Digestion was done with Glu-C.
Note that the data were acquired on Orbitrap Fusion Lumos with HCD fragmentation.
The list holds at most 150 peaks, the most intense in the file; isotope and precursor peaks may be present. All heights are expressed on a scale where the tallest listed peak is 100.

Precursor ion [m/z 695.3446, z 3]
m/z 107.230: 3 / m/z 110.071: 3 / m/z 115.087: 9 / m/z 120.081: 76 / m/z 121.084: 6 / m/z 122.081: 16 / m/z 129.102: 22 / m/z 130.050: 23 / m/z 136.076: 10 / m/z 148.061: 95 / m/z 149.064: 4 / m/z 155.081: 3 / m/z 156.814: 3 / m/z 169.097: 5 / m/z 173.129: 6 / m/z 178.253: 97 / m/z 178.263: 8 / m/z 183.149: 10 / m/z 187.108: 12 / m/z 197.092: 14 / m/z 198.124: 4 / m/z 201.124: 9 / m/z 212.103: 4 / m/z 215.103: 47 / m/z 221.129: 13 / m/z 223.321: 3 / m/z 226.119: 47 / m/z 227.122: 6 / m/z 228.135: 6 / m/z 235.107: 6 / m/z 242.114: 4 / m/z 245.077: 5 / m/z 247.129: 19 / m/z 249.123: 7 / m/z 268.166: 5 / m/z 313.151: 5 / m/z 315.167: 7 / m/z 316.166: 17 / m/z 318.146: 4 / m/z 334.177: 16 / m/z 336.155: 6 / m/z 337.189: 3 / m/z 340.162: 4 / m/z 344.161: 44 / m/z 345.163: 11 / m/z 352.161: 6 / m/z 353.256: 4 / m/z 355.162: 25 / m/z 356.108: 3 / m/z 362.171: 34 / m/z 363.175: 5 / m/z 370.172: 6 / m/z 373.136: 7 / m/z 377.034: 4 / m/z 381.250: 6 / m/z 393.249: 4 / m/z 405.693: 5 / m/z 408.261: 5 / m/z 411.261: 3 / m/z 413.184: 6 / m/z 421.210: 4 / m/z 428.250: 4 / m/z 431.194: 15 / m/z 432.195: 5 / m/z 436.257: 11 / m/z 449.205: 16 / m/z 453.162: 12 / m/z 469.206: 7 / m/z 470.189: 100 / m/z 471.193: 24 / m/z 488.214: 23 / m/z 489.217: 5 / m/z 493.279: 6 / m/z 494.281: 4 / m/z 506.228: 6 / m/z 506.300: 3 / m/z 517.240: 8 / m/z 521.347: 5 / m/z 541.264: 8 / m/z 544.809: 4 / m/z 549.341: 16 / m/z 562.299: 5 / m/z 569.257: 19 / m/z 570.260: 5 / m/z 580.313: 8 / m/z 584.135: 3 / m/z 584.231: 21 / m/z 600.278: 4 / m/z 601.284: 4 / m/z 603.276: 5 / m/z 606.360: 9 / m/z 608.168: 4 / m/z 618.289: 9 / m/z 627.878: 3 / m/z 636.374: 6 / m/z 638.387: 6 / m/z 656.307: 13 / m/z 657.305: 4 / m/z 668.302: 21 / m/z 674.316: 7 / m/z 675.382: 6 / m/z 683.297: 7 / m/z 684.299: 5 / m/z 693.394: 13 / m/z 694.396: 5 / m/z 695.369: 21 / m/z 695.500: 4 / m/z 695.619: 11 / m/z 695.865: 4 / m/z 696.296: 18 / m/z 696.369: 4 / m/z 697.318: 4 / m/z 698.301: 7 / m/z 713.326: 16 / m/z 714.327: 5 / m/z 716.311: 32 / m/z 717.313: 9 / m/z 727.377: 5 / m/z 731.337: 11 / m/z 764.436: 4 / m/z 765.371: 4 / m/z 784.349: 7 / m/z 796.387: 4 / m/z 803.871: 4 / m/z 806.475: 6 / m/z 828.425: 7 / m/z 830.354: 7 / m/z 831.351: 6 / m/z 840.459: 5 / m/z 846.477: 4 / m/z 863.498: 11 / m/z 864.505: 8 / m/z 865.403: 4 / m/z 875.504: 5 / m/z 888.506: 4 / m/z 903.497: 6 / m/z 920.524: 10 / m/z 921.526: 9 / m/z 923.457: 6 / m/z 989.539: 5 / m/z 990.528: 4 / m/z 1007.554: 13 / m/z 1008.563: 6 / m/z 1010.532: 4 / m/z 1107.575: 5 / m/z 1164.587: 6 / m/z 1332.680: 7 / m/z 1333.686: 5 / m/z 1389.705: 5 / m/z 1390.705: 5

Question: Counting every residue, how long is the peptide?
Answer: 20 amino acid residues.

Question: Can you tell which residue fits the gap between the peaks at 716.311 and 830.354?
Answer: The residue mass of asparagine (N) is 114.043, which matches the gap of 114.043.

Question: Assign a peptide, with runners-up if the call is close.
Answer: (ac)-ATFSGPAGPILSLNPQEDVE
Reliability: high, 99%
Lower-ranked matches: none found

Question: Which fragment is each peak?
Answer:
120.081  immonium F
121.084  immonium F M+1
130.050  y1-H2O
148.061  y1
149.064  y1 M+1
187.108  a2
197.092  b2-H2O
215.103  b2
226.119  internal-GPA
227.122  internal-GPA M+1
242.114  internal-SGP
247.129  y2
268.166  internal-GPI
313.151  internal-SGPA
315.167  internal-SLN
318.146  internal-TFS-H2O
334.177  a3
336.155  internal-TFS
340.162  internal-NPQ
344.161  b3-H2O
345.163  b3-H2O M+1
355.162  internal-PQE
362.171  b3
363.175  b3 M+1
373.136  internal-QED
381.250  internal-GPIL
411.261  internal-PILS
421.210  a4
428.250  internal-LSLN
431.194  b4-H2O
432.195  b4-H2O M+1
436.257  internal-PAGPI
449.205  b4
469.206  internal-NPQE
470.189  internal-PQED
471.193  internal-PQED M+1
488.214  b5-H2O
489.217  b5-H2O M+1
506.228  b5
549.341  internal-PAGPIL
569.257  internal-PQEDV
570.260  internal-PQEDV M+1
603.276  b6
638.387  internal-PILSLN
656.307  b7-H2O
657.305  b7-H2O M+1
674.316  b7
698.301  y6-H2O
713.326  b8-H2O
714.327  b8-H2O M+1
716.311  y6
717.313  y6 M+1
731.337  b8
830.354  y7
831.351  y7 M+1
923.457  b10-H2O

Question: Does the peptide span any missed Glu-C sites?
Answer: 1 left uncut: after E17.

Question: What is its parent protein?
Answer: MKI67 FHA domain-interacting nucleolar phosphoprotein (NIFK, Q9BYG3), residues 2 to 21.